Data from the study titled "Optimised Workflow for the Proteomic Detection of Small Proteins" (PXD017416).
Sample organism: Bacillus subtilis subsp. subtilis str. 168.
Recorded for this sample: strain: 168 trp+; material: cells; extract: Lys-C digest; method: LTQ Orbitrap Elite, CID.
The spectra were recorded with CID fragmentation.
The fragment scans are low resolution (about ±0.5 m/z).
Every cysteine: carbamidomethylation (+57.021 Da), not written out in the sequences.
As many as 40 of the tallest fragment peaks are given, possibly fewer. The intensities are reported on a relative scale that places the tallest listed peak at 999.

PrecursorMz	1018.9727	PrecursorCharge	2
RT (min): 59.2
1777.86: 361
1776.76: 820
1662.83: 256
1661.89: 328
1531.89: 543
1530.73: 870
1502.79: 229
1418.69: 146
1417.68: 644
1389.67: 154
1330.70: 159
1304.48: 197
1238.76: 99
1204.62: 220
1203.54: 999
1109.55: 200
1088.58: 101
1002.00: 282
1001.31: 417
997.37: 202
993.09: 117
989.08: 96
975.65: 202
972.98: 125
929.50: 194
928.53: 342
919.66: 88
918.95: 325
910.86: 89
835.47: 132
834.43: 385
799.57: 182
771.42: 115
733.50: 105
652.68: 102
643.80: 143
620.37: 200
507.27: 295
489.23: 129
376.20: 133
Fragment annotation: 376.20 = y(3) +DNK | 507.27 = y(4) +M | 620.37 = y(5) +I | 834.43 = y(7) +TL | 1109.55 = y(9) +CD | 1238.76 = y(10) +E | 918.95 = y(16)^2 | 799.57 = b(8) | 928.53 = b(9) +E | 1088.58 = b(10) +C | 1203.54 = b(11) +D | 1304.48 = b(12) +T | 1417.68 = b(13) +L | 1530.73 = b(14) +I | 1661.89 = b(15) +M | 1776.76 = b(16) +D | 489.23 = y(4)-18 | 771.42 = a(8) | 1389.67 = a(13) | 1502.79 = a(14) | 733.50 = y(6) or y(12)^2 | 835.47 = y(7) iso1 | 929.50 = b(9) iso1 | 1204.62 = b(11) iso1 | 1418.69 = b(13) iso1 | 1531.89 = b(14) iso1 | 1662.83 = b(15) iso1 | 1777.86 = b(16) iso1
Best match: AEGARSNIECDTLIMDNK (high)
Modified residues: only the fixed ones; Error: +0.3 ppm; Intensity explained: 81%; Cleavages seen: 10 of 17; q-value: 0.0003; Species: Bacillus subtilis; Observed mass: 2035.931 Da